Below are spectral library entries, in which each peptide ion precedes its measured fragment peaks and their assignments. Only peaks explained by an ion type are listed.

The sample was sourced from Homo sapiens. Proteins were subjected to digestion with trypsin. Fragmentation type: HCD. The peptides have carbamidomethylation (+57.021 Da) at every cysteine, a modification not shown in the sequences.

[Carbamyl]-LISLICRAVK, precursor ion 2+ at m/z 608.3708
84.081 : 8 imm. K-NH3
86.097 : 100 imm. L/I
129.102 : 33 a1+
130.086 : 11 y1-NH3+
147.113 : 17 y1+
157.097 : 24 b1+
173.129 : 3 internal IS-CO
199.181 : 7 internal LI-CO
201.123 : 5 internal IS
227.175 : 6 internal LI
242.186 : 2 a2+
246.181 : 11 y2+
270.181 : 14 b2+
339.203 : 14 b3-H2O+
357.213 : 5 b3+
452.288 : 8 b4-H2O+
473.779 : 14 y8++
530.322 : 12 y9++
633.348 : 12 y5+
746.433 : 20 y6+
859.518 : 14 y7+
929.527 : 2 y8-NH3+
946.549 : 38 y8+
970.546 : 3 b8+
1069.620 : 3 b9+
How sure: probable

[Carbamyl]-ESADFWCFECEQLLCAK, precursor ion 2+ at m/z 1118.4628
159.078 : 3 internal SA
159.092 : 9 imm. W
173.056 : 20 b1+
218.150 : 18 y2+
242.077 : 7 b2-H2O+
260.087 : 9 b2+
274.102 : 40 internal SAD
313.115 : 9 b3-H2O+
331.125 : 7 b3+
361.152 : 5 y3-NH3+
378.181 : 94 y3+
421.174 : 5 internal SADF
428.143 : 30 b4-H2O+
446.151 : 68 b4+
491.266 : 53 y4+
593.217 : 32 b5+
604.351 : 23 y5+
732.405 : 6 y6+
779.302 : 22 b6+
1021.480 : 46 y8+
1150.532 : 43 y9+
1297.601 : 55 y10+
1457.627 : 100 y11+
1643.703 : 44 y12+
1644.702 : 56 y12+ isotope
How sure: confident